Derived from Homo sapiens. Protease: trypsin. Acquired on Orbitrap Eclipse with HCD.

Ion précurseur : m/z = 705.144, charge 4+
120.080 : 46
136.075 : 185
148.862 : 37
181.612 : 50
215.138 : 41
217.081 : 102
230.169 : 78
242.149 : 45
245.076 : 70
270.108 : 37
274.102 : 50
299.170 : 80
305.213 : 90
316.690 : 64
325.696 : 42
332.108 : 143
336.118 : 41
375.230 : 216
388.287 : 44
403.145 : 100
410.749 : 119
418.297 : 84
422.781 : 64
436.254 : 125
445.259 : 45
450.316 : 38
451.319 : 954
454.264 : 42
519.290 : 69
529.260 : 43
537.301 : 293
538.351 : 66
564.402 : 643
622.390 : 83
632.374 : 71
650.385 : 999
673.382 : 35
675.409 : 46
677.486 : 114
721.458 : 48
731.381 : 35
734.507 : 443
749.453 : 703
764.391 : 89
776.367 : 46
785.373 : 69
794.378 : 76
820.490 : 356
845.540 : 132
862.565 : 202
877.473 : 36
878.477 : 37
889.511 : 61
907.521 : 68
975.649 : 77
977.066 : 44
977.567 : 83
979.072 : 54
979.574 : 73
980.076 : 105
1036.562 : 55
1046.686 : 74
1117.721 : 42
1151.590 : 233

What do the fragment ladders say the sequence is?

Neutral precursor mass: 2816.547 Da, from m/z 705.144 at charge 4+.

In the y series, reading runs from the C-terminus and begins at water plus a proton (19.018):
y1 451.319: +432.301 = K(+304.21)
y2 564.402: +113.083 = L/I
y3 677.486: +113.084 = L/I
y4 734.507: +57.021 = G
y5 862.565: +128.058 = Q
y6 975.649: +113.084 = L/I
y7 1046.686: +71.037 = A
y8 1117.721: +71.035 = A
MH+ - last y ion: 1699.83 = an unassigned stretch

b series, reading in from the N-terminus, initial value a proton (1.007):
b1 436.254: +435.247 = M with the terminal +304.21
b2 537.301: +101.047 = T
b3 650.385: +113.084 = L/I
b4 749.453: +99.068 = V
b5 820.490: +71.037 = A
b6 907.521: +87.031 = S
b7 1036.562: +129.041 = E
b8 1151.590: +115.028 = D

b 1151.590 plus y 1117.721 differs from the neutral mass plus two protons by 549.25 = an unassigned stretch

The steps fix [TMTpro]-MTLVASED<gap 549.25>AALQGLLK[TMTpro], where a mass stands for residues that they leave open. L is written for L/I.

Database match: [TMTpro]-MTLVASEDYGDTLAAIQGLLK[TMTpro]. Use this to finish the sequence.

The gap of 549.25 is YGDTL, calculated 549.243.
The peptide's calculated mass is 2816.549 Da.

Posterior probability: 99%
Matched peaks: 650.385 (b3) | 451.319 (y1) | 749.453 (b4) | 564.402 (y2) | 734.507 (y4) | 820.490 (b5) | 537.301 (b2) | 1151.590 (b8) | 862.565 (y5) | 136.075 (imm. Y) | 332.108 (internal-SED) | 845.540 (y5-NH3) | 436.254 (b1) | 677.486 (y3) | 217.081 (internal-SE) | 403.145 (internal-ASED) | 305.213 (tag ion) | 622.390 (a3) | 299.170 (internal-IQG) | 975.649 (y6) | 1046.686 (y7) | 632.374 (b3-H2O) | 245.076 (internal-ED) | 519.290 (b2-H2O) | 907.521 (b6) | 889.511 (b6-H2O) | 1036.562 (b7) | 274.102 (internal-GDT) | 721.458 (a4) | 242.149 (internal-IQ) | 1117.721 (y8) | 215.138 (internal-TL) | 336.118 (internal-DYG)